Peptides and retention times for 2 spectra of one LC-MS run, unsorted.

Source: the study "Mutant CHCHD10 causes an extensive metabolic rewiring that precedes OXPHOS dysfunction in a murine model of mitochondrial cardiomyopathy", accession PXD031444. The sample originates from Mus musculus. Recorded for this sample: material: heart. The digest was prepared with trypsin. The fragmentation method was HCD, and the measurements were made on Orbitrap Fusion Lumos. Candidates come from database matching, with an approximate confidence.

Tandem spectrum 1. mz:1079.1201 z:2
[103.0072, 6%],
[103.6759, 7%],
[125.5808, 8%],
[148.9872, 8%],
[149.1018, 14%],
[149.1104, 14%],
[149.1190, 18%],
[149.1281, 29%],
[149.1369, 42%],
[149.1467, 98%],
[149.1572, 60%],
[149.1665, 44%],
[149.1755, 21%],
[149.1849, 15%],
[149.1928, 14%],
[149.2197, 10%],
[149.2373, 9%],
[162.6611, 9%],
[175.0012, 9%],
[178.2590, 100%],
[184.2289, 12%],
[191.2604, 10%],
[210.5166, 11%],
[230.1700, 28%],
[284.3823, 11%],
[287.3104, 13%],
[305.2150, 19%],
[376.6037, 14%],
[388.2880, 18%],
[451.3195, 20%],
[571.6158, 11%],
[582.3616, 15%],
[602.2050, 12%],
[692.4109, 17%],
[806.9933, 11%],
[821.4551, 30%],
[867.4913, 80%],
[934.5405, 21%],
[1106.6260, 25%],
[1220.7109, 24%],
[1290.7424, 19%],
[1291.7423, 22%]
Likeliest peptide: MQK[+304.2071]EITALAPSTMK[+304.2071]
Assignment confidence: 99%
Also possible: none close
Marked peaks: 305.2150 -> intact tag, 451.3195 -> y1, 582.3616 -> y2, 692.4109 -> b3, 821.4551 -> b4, 867.4913 -> y5, 934.5405 -> b5, 1106.6260 -> b7, 1290.7424 -> b9, 1291.7423 -> b9 13C
Eluted at 53.7 min

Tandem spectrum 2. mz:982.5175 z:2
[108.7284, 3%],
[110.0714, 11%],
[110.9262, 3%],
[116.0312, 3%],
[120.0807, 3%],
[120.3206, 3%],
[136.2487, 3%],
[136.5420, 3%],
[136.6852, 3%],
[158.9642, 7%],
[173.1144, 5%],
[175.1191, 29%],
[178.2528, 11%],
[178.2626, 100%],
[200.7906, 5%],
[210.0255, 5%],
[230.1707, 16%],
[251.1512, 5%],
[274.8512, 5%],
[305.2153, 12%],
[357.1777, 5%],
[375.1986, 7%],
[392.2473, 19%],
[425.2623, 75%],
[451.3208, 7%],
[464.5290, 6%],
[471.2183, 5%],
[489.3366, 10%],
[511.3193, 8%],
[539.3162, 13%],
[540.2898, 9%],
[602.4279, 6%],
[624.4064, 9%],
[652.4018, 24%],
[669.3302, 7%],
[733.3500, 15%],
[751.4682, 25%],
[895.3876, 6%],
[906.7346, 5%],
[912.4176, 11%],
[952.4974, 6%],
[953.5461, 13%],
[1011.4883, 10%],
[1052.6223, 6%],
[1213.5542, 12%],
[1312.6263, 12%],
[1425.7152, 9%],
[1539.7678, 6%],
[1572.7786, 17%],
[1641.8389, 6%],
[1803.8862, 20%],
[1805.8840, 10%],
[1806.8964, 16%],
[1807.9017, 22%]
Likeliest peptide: [+304.2071]-SFLVW[+15.9949]VNEEDHLR
Assignment confidence: 90%
Also possible: none close
Marked peaks: 110.0714 -> imm H, 120.0807 -> imm F, 175.1191 -> y1, 251.1512 -> internal HL, 305.2153 -> intact tag, 392.2473 -> b1, 425.2623 -> y3, 511.3193 -> a2, 539.3162 -> b2, 540.2898 -> y4, 624.4064 -> a3, 652.4018 -> b3, 669.3302 -> y5, 751.4682 -> b4, 895.3876 -> y7-NH3, 912.4176 -> y7, 953.5461 -> b5, 1011.4883 -> y8, 1213.5542 -> y9, 1312.6263 -> y10, 1425.7152 -> y11, 1539.7678 -> b10, 1572.7786 -> y12
Eluted at 72.0 min